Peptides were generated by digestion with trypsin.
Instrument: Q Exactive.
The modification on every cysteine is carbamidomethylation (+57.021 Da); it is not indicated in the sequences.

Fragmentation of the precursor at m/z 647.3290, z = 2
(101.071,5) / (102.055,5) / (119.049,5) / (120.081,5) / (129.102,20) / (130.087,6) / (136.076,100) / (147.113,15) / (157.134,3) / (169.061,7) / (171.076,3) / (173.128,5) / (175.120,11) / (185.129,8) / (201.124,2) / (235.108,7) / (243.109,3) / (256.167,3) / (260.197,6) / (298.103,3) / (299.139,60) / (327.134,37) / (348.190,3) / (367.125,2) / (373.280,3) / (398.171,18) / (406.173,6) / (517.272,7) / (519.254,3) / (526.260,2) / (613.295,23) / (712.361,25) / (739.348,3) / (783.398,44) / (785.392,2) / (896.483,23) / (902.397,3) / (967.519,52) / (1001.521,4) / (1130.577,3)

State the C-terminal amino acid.
Arginine, R.

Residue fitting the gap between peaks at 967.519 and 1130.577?
Observed 163.058, residue mass 163.063, matched to tyrosine (Y).

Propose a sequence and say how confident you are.
* YYALAVSSYTR (confidence 99%)

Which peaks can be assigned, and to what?
ion	m/z
Y immonium	136.076
a2	299.139
y9	967.519
y7	783.398
b2	327.134
y6	712.361
y8	896.483
y5	613.295
b3	398.171
y1	175.120
internal AL	185.129
internal YA	235.108
y10	1130.577
internal YAL	348.190
internal ALA	256.167
internal AL-CO	157.134
y4	526.260

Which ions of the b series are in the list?
b2 and b3.